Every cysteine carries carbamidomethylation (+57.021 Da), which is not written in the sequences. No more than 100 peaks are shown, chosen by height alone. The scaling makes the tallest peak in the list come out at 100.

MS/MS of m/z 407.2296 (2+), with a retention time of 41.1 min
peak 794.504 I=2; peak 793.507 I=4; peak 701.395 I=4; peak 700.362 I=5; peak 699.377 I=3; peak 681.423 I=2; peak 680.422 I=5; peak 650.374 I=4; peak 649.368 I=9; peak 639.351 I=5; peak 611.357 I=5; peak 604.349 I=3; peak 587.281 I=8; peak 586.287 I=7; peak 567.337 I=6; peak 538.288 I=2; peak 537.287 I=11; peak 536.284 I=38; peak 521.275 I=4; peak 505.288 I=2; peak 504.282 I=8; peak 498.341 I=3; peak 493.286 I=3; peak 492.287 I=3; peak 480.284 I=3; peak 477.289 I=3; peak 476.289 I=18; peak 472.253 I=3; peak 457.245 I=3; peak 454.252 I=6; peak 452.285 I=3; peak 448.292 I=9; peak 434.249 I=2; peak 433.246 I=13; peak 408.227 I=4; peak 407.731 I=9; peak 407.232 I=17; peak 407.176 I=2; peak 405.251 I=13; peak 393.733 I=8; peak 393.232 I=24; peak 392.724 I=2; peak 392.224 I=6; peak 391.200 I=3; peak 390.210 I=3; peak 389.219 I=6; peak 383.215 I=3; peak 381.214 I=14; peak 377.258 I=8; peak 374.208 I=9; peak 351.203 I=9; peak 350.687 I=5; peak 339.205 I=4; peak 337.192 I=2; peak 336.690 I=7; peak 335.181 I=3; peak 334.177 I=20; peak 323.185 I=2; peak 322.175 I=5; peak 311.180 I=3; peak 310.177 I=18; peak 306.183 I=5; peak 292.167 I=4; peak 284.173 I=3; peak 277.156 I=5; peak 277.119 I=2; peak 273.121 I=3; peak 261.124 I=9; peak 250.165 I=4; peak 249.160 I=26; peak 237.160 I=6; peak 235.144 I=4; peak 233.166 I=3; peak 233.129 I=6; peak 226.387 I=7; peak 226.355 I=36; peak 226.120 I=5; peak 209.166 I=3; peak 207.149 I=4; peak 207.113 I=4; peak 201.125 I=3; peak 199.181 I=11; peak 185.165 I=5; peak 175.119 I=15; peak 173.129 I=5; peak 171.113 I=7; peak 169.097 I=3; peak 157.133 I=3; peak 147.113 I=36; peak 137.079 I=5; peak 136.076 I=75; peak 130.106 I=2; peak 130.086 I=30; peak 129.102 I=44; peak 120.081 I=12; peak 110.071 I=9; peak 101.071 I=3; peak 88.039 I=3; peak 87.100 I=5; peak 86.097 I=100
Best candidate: VAYGLYK [very likely]
Elemental formula: C40H60N8O10
Calculated monoisotopic mass: 812.4432 Da
Matched intensity: 47%
Backbone bonds with an ion: 5 of 6
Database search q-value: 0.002
From protein: HIG1 domain family member 1A, mitochondrial (HIGD1A, Q9Y241)
Location: 41-47
Species: Homo sapiens
Observed mass: 812.445 Da
Residues the ladder does not order: V1-A2
Peak annotations:
ion	m/z
y1	147.11
y2	310.18
y4	480.28
y5²⁺	322.18
b2	171.11
b3	334.18
b4	391.20
b5	504.28
y1-H2O	129.10
y1-NH3	130.09
y2-H2O	292.17
y3-H2O	405.25
a3	306.18
a5	476.29
precursor²⁺	407.23
imm. L/I	86.10
imm. Y	136.08
imm. L/I+i	87.10
y1-H2O+i	130.11
imm. Y+i	137.08
y2+i	311.18
b3+i	335.18
precursor²⁺+i	407.73
a5+i	477.29
b5+i	505.29

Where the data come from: The sample material stems from Homo sapiens. The study tests whether a molecular glue-based PROTAC (CV2a), linking a 14-3-3/ERα stabilizer to a VHL ligand, stabilizes the 14-3-3/ERα complex in cells. MCF7 cells were treated with vehicle (DMSO) or 10 µM CV2a for 6 or 24 h, and endogenous 14-3-3 was immunoprecipitated and its interactors were profiled by label-free LC-MS/MS. Sample details: strain: MCF7; material: cells; extract: pan-14-3-3 immunoprecipitation. The digestion used trypsin. Instrument = Orbitrap Exploris 480; fragmentation = HCD.